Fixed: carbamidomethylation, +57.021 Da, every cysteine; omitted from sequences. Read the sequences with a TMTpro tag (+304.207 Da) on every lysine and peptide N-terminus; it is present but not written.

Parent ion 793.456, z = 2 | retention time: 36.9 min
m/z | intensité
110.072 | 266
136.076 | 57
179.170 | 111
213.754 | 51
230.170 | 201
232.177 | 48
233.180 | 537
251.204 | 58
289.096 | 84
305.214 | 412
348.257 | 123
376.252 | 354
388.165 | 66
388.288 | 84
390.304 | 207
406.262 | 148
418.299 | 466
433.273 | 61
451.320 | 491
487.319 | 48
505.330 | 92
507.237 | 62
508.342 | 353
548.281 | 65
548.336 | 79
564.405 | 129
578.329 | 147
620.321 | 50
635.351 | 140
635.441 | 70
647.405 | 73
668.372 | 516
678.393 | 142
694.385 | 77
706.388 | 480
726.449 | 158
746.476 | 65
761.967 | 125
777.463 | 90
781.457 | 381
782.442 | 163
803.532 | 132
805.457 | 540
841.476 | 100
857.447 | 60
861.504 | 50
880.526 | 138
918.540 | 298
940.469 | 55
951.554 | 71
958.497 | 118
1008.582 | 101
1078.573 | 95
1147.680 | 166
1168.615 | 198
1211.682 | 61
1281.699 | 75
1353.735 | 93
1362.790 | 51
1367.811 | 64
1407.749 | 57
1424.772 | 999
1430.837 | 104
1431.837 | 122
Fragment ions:
b5: 805.457
y3: 668.372
y1: 451.320
b4: 706.388
b1: 418.299
intact tag: 305.214
y4: 781.457
y2: 508.342
b6: 918.540
a1: 390.304
y8: 1168.615
b2: 578.329
a4: 678.393
b3: 635.351
y5: 880.526
y7: 1008.582
b7: 1078.573
a5: 777.463
internal-CGA: 289.096
y6: 951.554
internal-CGAV: 388.165
First choice: LCGAVICGK
ID confidence: 99%
Other possibilities: none
Modifications: only the fixed ones; Elemental formula: C56[13C]14H122N14[15N]4O18S2; Bonds covered: 8 of 8; Protein's organism: Homo sapiens; Measured neutral mass: 1584.897 Da; Order not shown by the fragments: none
Likely interfering peptide: QFNYTHICAGASAFGK (3+, m/z 794.08): b3 694.385, y4 726.449, b4 857.447, b5 958.497

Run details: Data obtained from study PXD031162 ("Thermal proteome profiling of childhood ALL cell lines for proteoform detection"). Source species: Homo sapiens. Recorded for this sample: material: cells; health: childhood B cell precursor acute lymphoblastic leukemia; extract: soluble protein after heat treatment; fraction: 56. Peptides were produced with trypsin as the protease. The mass spectrometer used was Q Exactive HF, with HCD as the fragmentation method.